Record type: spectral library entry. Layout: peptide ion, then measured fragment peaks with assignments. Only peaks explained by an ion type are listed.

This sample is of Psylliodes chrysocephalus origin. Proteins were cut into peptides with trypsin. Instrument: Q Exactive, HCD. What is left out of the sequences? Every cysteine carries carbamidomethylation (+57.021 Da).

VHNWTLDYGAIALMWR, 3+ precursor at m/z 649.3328
136.076 0.511 immonium Y;
157.134 0.163 internal AI-CO;
159.091 0.617 immonium W;
175.119 0.321 y1;
185.128 0.096 internal AI;
237.135 0.146 b2;
301.129 0.135 internal NW;
344.172 0.096 y2-NH3;
351.177 0.102 b3;
361.197 0.149 y2;
492.239 0.310 y3;
537.262 0.145 b4;
543.754 0.114 b9(2+);
605.323 0.528 y4;
676.360 1.000 y5;
789.445 0.345 y6;
860.488 0.123 y7;
866.415 0.188 b7;
917.505 0.202 y8;
1086.500 0.176 b9;
1157.534 0.283 b10
Reliability: 99%

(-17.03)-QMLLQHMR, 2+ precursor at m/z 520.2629
84.045 0.012 a1;
86.097 1.000 immonium L/I;
101.071 0.047 immonium Q;
110.071 0.066 immonium H;
112.087 0.011 immonium R-NH3;
175.119 0.261 y1;
199.181 0.063 internal LL-CO;
215.084 0.038 a2;
227.174 0.036 internal LL;
242.150 0.062 internal LQ;
243.079 0.042 b2;
266.124 0.011 internal QH;
269.106 0.010 internal HM;
277.629 0.107 y4-NH3(2+);
286.142 0.037 y4(2+);
306.159 0.280 y2;
328.168 0.084 a3;
342.684 0.200 y5(2+);
356.163 0.348 b3;
379.207 0.012 internal LQH;
390.712 0.022 y6-NH3(2+);
397.163 0.011 internal QHM;
399.226 0.141 y6(2+);
426.193 0.030 y3-NH3;
441.251 0.059 a4;
443.218 0.599 y3;
464.749 0.012 y7(2+);
469.248 0.083 b4;
486.270 0.021 internal MLLQ;
511.751 0.053 prec-NH3(2+);
554.250 0.147 y4-NH3;
571.277 0.668 y4;
667.331 0.058 y5-NH3;
684.360 0.338 y5;
706.368 0.012 a6;
734.367 0.036 b6;
780.415 0.011 y6-NH3;
797.445 0.069 y6
Reliability: 99%

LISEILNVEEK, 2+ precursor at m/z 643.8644
102.056 0.036 immonium E;
129.102 0.134 y1-H2O;
130.086 0.048 y1-NH3;
147.113 0.138 y1;
173.128 0.039 internal IS-CO;
183.114 0.025 internal IS-H2O;
189.087 0.047 internal SE-CO;
199.180 1.000 a2;
200.141 0.029 internal LN-CO;
201.123 0.084 internal IS;
217.081 0.083 internal SE;
227.175 0.289 b2;
228.135 0.040 internal LN;
229.118 0.047 internal VE;
258.146 0.030 y2-H2O;
276.157 0.035 y2;
314.206 0.044 b3;
330.166 0.084 internal ISE;
341.218 0.042 internal ILN;
387.187 0.057 y3-H2O;
405.199 0.063 y3;
425.242 0.045 b4-H2O;
443.250 0.082 b4;
504.267 0.056 y4;
618.311 0.107 y5;
731.393 0.155 y6;
844.479 0.115 y7;
973.523 0.051 y8;
1060.552 0.527 y9
Reliability: 99%

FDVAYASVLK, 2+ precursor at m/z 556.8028
84.081 0.028 immonium K-NH3;
86.097 0.223 immonium L/I;
120.081 1.000 immonium F;
129.103 0.072 y1-H2O;
130.086 0.039 y1-NH3;
136.076 0.178 immonium Y;
143.117 0.086 internal VA-CO;
147.113 0.111 y1;
169.096 0.051 internal SV-H2O;
171.113 0.076 internal VA;
187.108 0.058 internal SV;
215.102 0.028 internal DV;
235.107 0.438 a2;
258.144 0.044 internal ASV;
260.197 0.140 y2;
263.102 0.826 b2;
286.140 0.055 internal DVA;
306.144 0.034 internal AYA;
322.139 0.040 internal YAS;
334.175 0.050 a3;
359.266 0.066 y3;
362.169 0.195 b3;
371.228 0.030 internal ASVL;
393.175 0.032 internal AYAS;
421.205 0.031 internal YASV;
446.299 0.106 y4;
517.335 0.168 y5;
548.285 0.038 prec-NH3(2+);
680.398 0.339 y6;
751.434 0.438 y7;
850.502 0.238 y8;
965.535 0.122 y9
Reliability: 99%

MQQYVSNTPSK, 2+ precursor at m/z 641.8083
101.071 0.206 immonium Q;
104.053 0.817 immonium M;
129.102 0.108 y1-H2O;
136.076 0.101 immonium Y;
147.113 0.036 y1;
232.112 0.043 a2;
234.145 0.045 y2;
243.079 0.302 b2-NH3;
257.123 0.129 internal QQ;
260.106 1.000 b2;
264.134 0.074 internal QY-CO;
292.128 0.071 internal QY;
331.197 0.551 y3;
371.138 0.089 b3-NH3;
388.165 0.360 b3;
391.197 0.034 internal QYV;
432.245 0.144 y4;
503.251 0.175 y9-H2O(2+);
551.227 0.103 b4;
567.287 0.232 y10-H2O(2+);
567.779 0.126 y10-NH3(2+);
633.319 0.547 y6;
732.388 0.431 y7;
895.451 0.569 y8;
1005.493 0.112 y9-H2O;
1006.486 0.286 y9-NH3;
1023.511 0.504 y9;
1134.539 0.090 y10-NH3
Reliability: 99%